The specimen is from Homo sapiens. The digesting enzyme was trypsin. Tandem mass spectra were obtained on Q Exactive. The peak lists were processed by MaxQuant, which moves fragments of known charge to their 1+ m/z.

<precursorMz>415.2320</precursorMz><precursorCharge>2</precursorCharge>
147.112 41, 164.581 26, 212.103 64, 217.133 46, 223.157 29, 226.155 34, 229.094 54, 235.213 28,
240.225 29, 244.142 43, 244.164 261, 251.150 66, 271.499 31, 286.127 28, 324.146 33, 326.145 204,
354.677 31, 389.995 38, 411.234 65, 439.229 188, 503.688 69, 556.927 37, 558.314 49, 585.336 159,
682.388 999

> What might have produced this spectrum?
FPNNLPK - 95%

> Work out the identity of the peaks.
147.11 is y1; 212.10 is int PN; 217.13 is a2; 226.16 is y2-18; 229.09 is int NN; 244.16 is y2; 326.15 is int PNN; 439.23 is int PNNL; 585.34 is y5; 682.39 is y6

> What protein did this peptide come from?
Serine/threonine-protein kinase/endoribonuclease IRE1 (ERN1, O75460), residues 379 to 385.